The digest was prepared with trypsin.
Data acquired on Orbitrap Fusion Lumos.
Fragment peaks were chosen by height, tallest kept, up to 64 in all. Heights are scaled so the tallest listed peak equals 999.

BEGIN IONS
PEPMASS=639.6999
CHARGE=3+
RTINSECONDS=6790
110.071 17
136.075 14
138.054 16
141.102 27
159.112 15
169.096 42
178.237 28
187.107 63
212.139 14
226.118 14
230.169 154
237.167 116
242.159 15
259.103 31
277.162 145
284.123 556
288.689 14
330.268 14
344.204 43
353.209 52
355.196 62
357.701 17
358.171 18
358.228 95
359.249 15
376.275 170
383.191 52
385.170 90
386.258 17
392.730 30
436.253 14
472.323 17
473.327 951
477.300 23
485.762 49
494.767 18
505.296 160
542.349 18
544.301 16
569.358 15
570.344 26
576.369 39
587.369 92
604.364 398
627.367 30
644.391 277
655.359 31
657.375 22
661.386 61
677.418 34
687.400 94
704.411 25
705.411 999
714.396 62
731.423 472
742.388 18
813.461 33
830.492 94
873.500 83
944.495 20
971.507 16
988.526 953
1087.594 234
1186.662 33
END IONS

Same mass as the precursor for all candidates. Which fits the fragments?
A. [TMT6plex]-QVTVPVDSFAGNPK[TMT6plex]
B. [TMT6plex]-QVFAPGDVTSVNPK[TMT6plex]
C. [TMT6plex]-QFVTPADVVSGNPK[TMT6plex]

C = [TMT6plex]-QFVTPADVVSGNPK[TMT6plex]. Ion types: b and y; matched: 6 for A, 8 for B and 15 for C.

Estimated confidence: 99%
Fragment annotation: y1 (376.28), y2 (473.33), y2^2+ (237.17), y3 (587.37), y4 (644.39), y5 (731.42), y6 (830.49), b1 (358.23), b2 (505.30), b3 (604.36), b4 (705.41), b6 (873.50), b7 (988.53), b8 (1087.59), b9 (1186.66), y1-NH3 (359.25), y3-H2O (569.36), y3-NH3 (570.34), y4-NH3 (627.37), y5-NH3 (714.40), y5-NH3^2+ (357.70), y6-NH3 (813.46), b4-H2O (687.40), b7-NH3 (971.51), a2 (477.30), a3 (576.37), a4 (677.42), PA-CO internal (141.10), VS-CO internal (159.11), PA internal (169.10), VS internal (187.11), SGN internal (259.10), PAD internal (284.12), VSGN internal (358.17), PADV internal (383.19), TPAD internal (385.17), whole tag (230.17)